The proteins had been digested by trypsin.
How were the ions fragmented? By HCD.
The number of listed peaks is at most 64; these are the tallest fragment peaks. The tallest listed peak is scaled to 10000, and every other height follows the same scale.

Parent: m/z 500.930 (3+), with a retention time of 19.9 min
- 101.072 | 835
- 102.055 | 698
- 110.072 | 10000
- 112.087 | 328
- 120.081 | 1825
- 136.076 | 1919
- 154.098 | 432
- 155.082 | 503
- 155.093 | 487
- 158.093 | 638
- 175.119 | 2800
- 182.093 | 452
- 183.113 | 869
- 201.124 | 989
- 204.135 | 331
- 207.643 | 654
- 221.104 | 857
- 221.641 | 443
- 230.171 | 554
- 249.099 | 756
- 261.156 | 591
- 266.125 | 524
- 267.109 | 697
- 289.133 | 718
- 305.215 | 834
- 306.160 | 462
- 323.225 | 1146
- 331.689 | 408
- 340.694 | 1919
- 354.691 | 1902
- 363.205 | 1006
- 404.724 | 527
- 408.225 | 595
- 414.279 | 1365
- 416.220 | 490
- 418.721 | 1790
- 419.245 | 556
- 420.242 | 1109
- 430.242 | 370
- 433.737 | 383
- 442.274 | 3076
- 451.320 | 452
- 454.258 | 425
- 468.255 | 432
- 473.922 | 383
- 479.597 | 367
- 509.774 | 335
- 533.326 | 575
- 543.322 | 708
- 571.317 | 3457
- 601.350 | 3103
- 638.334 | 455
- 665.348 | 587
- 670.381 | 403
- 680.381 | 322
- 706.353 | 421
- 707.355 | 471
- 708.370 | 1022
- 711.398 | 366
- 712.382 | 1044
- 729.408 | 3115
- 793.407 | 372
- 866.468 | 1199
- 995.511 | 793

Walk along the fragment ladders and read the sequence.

Charge 3+ and m/z 500.930 put the neutral mass of the precursor at 1499.768 Da.

Reading the y ions from the C-terminus, with water plus a proton (19.018) as the start:
y1 175.119: +156.101 = R
y2 306.160: +131.041 = M
y3 419.245: +113.085 = L/I
y5 665.348: +246.103 = a gap that could be M(+15.99) + V
y6 793.407: +128.059 = Q
Step from the final y ion to the whole peptide (MH+): 707.37 = an unread stretch

b-ion series, N-terminus onward, starting at 1.007 (a proton):
b1 442.274: +441.267 = H with the terminal +304.21
b2 571.317: +129.043 = E
b3 708.370: +137.053 = H

From these steps alone: (+304.21)-HEHQ<gap 246.103>LMR. Read L as L or I.

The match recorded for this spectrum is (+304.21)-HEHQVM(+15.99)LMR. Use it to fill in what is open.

246.103 Da is VM(+15.99), whose residues add up to 246.104.
Peptide mass: 1499.766 Da (calculated).

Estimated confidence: confident, 99%
Interpreted peaks:
  110.072 immonium H
  571.317 b2
  729.408 y6-CH4SO
  601.350 y5-CH4SO
  442.274 b1
  175.119 y1
  354.691 b3^2+
  418.721 b4^2+
  414.279 a1
  866.468 y7-CH4SO
  708.370 b3
  101.072 immonium Q
  305.215 whole tag
  995.511 y8-CH4SO
  249.099 int EH-H2O
  289.133 y2-NH3
  543.322 a2
  102.055 immonium E
  267.109 int EH
  158.093 y1-NH3
  665.348 y5
  419.245 y3
  266.125 int HQ
  306.160 y2
  221.641 b1^2+
  468.255 b5^2+
  793.407 y6
  479.597 prec-CH4SO^3+
  112.087 immonium R-NH3
  680.381 a3